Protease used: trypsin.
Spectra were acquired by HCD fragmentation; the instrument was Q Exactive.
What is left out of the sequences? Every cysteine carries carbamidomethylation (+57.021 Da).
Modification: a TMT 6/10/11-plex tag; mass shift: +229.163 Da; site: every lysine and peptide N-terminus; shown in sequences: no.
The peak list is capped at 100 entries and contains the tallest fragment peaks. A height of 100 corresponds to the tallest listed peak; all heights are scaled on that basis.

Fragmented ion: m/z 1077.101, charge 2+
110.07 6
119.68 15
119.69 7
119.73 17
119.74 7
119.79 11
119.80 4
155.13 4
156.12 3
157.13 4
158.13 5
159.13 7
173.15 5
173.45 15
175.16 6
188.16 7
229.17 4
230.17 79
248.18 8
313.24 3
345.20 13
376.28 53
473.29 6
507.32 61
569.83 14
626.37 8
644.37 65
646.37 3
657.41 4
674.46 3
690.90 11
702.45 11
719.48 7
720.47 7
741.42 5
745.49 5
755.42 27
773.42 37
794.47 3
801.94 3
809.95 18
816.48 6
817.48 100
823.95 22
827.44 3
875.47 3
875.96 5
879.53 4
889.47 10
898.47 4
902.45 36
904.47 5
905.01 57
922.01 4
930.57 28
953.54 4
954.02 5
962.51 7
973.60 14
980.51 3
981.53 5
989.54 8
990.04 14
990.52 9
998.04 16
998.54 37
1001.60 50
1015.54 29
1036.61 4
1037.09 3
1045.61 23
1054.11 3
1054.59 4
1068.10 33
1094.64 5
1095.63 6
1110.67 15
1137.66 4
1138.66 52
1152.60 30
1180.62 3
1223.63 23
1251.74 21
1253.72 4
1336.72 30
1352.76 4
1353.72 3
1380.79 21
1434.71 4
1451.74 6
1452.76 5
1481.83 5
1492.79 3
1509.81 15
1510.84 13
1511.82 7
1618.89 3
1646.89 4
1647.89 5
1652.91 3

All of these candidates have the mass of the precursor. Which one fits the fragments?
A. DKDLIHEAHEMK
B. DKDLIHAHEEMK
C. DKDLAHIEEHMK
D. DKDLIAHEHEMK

Answer: C, DKDLAHIEEHMK.

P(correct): 0.99
Fragment matches:
- 817.48: b3
- 230.17: intact tag
- 644.37: y3
- 507.32: y2
- 905.01: y11(2+)
- 376.28: y1
- 1138.66: b6
- 1001.60: b5
- 773.42: y4
- 1068.10: precursor-18(2+)
- 1336.72: y9
- 1152.60: y7
- 1015.54: y6
- 930.57: b4
- 755.42: b9(2+)
- 1223.63: y8
- 823.95: b10(2+)
- 1380.79: b8
- 1251.74: b7
- 1110.67: a6
- 569.83: b6(2+)
- 973.60: a5
- 345.20: b1
- 702.45: b2
- 690.90: b8(2+)
- 889.47: b11(2+)
- 626.37: b7(2+)
- 1451.74: y10
- 473.29: internal KD
- 110.07: immonium H
- 1647.89: b10 13C
- 1434.71: y10-17
- 657.41: internal KDLA
- 1646.89: b10
- 674.46: a2
- 1618.89: a10
- 1492.79: b9-17